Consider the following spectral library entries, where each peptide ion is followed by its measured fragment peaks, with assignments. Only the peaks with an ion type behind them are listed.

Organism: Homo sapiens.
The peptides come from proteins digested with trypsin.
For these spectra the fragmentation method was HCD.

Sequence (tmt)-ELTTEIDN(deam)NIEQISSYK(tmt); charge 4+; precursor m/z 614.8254
136.076=0.292 [immonium Y]
197.129=0.086 [int(LT-H2O)]
200.140=0.073 [int(NI-CO)]
201.123=0.090 [int(IS)]
213.087=0.043 [int(TE-H2O)]
215.139=0.050 [int(LT)]
228.134=0.047 [int(NI)]
229.118=0.067 [int(ID)]
230.077=0.129 [int(N(deam)N)]
230.170=0.247 [whole tag]
231.061=0.100 [int(DN(deam))]
231.097=0.058 [int(TE)]
240.098=0.137 [int(EQ-H2O)]
243.134=0.049 [int(EI)]
258.109=0.096 [int(EQ)]
331.218=0.052 [a1]
344.146=0.050 [int(IDN(deam))]
345.104=0.234 [int(DN(deam)N)]
359.213=0.300 [b1]
371.192=0.053 [int(IEQ)]
376.276=0.645 [y1]
444.302=0.049 [a2]
458.188=0.134 [int(IDN(deam)N)]
472.297=0.307 [b2]
539.339=0.504 [y2]
555.335=0.191 [b3-H2O]
573.345=0.387 [b3]
626.371=0.554 [y3]
646.398=0.053 [a4]
656.382=0.356 [b4-H2O]
674.393=0.345 [b4]
695.394=0.060 [y4-H2O]
713.404=0.950 [y4]
775.440=0.165 [a5]
785.425=0.130 [b5-H2O]
803.435=1.000 [b5]
826.488=0.212 [y5]
916.519=0.168 [b6]
937.520=0.051 [y6-NH3]
954.546=0.102 [y6]
1031.545=0.093 [b7]
1083.588=0.111 [y7]
1146.572=0.141 [b8]
1260.617=0.174 [b9]
Chance of being right: 90%
Not ruled out: (tmt)-ELTTEIDNN(deam)IEQISSYK(tmt) [10%]

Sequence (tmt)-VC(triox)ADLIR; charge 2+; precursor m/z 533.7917
112.087=0.045 [immonium R-NH3]
157.108=0.033 [y1-H2O]
158.092=0.171 [y1-NH3]
175.119=1.000 [y1]
187.071=0.022 [int(AD)]
199.181=0.159 [int(LI-CO)]
201.124=0.063 [int(DL-CO)]
227.175=0.044 [int(LI)]
229.118=0.068 [int(DL)]
230.170=0.863 [whole tag]
271.176=0.215 [y2-NH3]
288.203=0.297 [y2]
300.155=0.130 [int(ADL)]
301.243=0.451 [a1]
329.238=0.787 [b1]
384.261=0.022 [y3-NH3]
401.287=0.479 [y3]
480.232=0.072 [b2]
499.286=0.020 [y4-NH3]
516.314=0.190 [y4]
551.268=0.038 [b3]
587.351=0.250 [y5]
666.294=0.019 [b4]
Chance of being right: 90%

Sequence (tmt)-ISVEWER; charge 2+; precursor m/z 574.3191
112.087=0.109 [immonium R-NH3]
158.092=0.186 [y1-NH3]
159.092=0.561 [immonium W]
175.119=1.000 [y1]
187.108=0.049 [int(SV)]
229.118=0.064 [int(VE)]
230.170=0.974 [whole tag]
287.135=0.090 [y2-NH3]
288.134=0.046 [int(EW-CO)]
298.119=0.075 [int(EW-H2O)]
315.260=0.201 [a1]
316.129=0.093 [int(EW)]
316.150=0.064 [int(SVE)]
343.254=0.221 [b1]
430.286=0.268 [b2]
473.215=0.085 [y3-NH3]
490.241=0.278 [y3]
501.362=0.081 [a3]
511.343=0.057 [b3-H2O]
529.356=0.237 [b3]
619.281=0.058 [y4]
630.403=0.182 [a4]
658.397=0.754 [b4]
718.351=0.053 [y5]
805.384=0.359 [y6]
816.479=0.139 [a5]
844.471=0.189 [b5]
Chance of being right: 99%

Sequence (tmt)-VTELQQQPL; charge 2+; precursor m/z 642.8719
132.102=0.075 [y1]
229.155=0.917 [y2]
230.170=0.391 [whole tag]
301.244=0.074 [a1]
329.239=0.176 [b1]
339.203=0.064 [y3-H2O]
430.287=0.125 [b2]
531.334=0.116 [a3]
559.329=1.000 [b3]
672.413=0.608 [b4]
772.478=0.107 [a5]
800.472=0.479 [b5]
928.531=0.230 [b6]
1056.591=0.075 [b7]
Chance of being right: 99%

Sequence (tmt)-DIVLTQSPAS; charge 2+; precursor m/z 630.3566
101.071=0.093 [immonium Q]
141.102=0.473 [int(PA-CO)]
157.097=0.190 [int(SP-CO)]
159.076=0.115 [y2-H2O]
169.097=0.646 [int(PA)]
177.087=0.072 [y2]
185.092=0.206 [int(SP)]
230.170=0.114 [whole tag]
256.129=0.215 [y3-H2O]
274.139=0.374 [y3]
345.197=0.740 [b1]
430.285=0.248 [a2]
458.281=0.838 [b2]
529.354=0.219 [a3]
557.350=1.000 [b3]
642.439=0.106 [a4]
670.436=0.448 [b4]
753.470=0.147 [b5-H2O]
771.478=0.146 [b5]
Chance of being right: 99%

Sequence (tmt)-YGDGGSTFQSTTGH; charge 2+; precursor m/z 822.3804
110.071=0.592 [immonium H]
120.081=0.298 [immonium F]
136.076=0.041 [immonium Y]
156.077=1.000 [y1]
195.088=0.105 [y2-H2O]
213.098=0.455 [y2]
230.170=0.260 [whole tag]
276.134=0.051 [int(FQ)]
314.146=0.146 [y3]
365.239=0.044 [a1]
393.233=0.072 [b1]
415.195=0.060 [y4]
450.256=0.024 [b2]
502.225=0.060 [y5]
565.282=0.246 [b3]
622.302=0.030 [b4]
679.324=0.083 [b5]
738.361=0.058 [a6]
748.348=0.037 [b6-H2O]
766.357=0.098 [b6]
839.410=0.071 [a7]
840.413=0.071 [a7 iso1]
849.394=0.090 [b7-H2O]
867.404=0.217 [b7]
986.476=0.061 [a8]
996.459=0.024 [b8-H2O]
1014.474=0.102 [b8]
1114.531=0.052 [a9]
1115.540=0.070 [a9 iso1]
1142.532=0.067 [b9]
1212.548=0.051 [b10-NH3]
Chance of being right: 99%